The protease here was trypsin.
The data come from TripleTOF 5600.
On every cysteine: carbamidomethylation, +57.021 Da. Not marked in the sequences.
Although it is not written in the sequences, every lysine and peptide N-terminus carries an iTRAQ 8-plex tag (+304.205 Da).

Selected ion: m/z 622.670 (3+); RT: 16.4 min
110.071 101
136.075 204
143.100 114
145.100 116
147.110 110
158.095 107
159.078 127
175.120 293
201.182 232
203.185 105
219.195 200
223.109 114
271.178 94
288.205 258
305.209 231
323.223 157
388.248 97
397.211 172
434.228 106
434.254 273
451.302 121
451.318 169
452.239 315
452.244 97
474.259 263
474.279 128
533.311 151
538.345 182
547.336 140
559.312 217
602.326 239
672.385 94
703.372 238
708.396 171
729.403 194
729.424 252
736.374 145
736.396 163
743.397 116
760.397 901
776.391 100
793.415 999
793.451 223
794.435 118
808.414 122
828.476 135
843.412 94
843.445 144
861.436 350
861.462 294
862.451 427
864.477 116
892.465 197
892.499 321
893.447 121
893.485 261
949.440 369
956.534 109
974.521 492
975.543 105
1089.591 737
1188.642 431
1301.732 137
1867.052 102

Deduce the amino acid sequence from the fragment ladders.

The precursor at m/z 622.670, charge 3+, has a neutral mass of 1864.988 Da.

Here is the y series, read from the C-terminus and starting from water plus a proton (19.018):
y1 175.120: +156.102 = R
y2 288.205: +113.085 = L/I
y4 474.259: +186.054 = a gap, perhaps A + D, or E + G
y5 602.326: +128.067 = Q
y6 703.372: +101.046 = T
y7 760.397: +57.025 = G
y8 861.436: +101.039 = T
y9 974.521: +113.085 = L/I
MH+ exceeds the last y ion by 891.47, corresponding to residues not identified by this step

Beginning at a proton (1.007), read the b ions from the N-terminus:
b1 452.244: +451.237 = M(+15.99) with the terminal +304.21
b(n) 736.396: +284.152 = a gap, perhaps Q + R
b(n) 793.415: +57.019 = G
b(n) 892.499: +99.084 = V

These steps get as far as M(ox)[284.152]GVLTGTQ[186.054]LR, leaving the gaps open. L = Leu or Ile.

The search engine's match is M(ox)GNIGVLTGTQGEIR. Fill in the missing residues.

GNI accounts for the 284.152 gap (calc. 284.148).
GE accounts for the 186.054 gap (calc. 186.064).
Its calculated mass is 1864.998 Da, and the precursor gives 1864.988.

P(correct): 0.99
Annotated peaks: {"b5": 793.415, "y7": 760.397, "b8-NH3": 1089.591, "y9": 974.521, "y8": 861.436, "b6": 892.499, "y1": 175.120, "y4": 474.259, "y2": 288.205, "b5-CH4SO": 729.424, "y5": 602.326, "y6": 703.372, "b3-CH4SO": 559.312, "a4": 708.396, "b4": 736.396, "y8-H2O": 843.445, "TG internal": 159.078, "y9-H2O": 956.534, "y1-NH3": 158.095, "b5-NH3": 776.391, "b1": 452.244, "y2-NH3": 271.178}